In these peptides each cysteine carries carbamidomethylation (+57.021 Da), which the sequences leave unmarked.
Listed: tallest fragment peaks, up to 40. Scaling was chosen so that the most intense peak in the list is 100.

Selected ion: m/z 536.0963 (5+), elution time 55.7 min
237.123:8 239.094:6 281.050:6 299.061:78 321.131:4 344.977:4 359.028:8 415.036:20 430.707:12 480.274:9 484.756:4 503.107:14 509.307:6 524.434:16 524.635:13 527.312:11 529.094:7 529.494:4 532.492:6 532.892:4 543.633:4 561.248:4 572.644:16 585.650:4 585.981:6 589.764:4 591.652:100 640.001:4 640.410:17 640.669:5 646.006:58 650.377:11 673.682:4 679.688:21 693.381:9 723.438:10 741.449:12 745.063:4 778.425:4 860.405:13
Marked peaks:
480.274,y8++
509.307,b5-H2O
532.492,precursor-H2O^5
543.633,y14+++
572.644,y15+++
591.652,y16+++
646.006,y17+++
679.688,y18+++
693.381,y12++
723.438,b7-H2O
741.449,b7
Sequences that fit:
- KPTVTLTYGSSRPSIEIYRPPASR (confidence 90%)
Modifications: none
Molecular formula: C119H194N34O36
Calculated mass: 2675.4395 Da
Matched intensity: 46%
Bonds covered: 7 of 23
Order taken from the database: K1-L6, S11-R12, P13-E16, I17-R24

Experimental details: The origin of the sample is Homo sapiens. Proteins were cut into peptides with trypsin. The peptide ions were fragmented by HCD.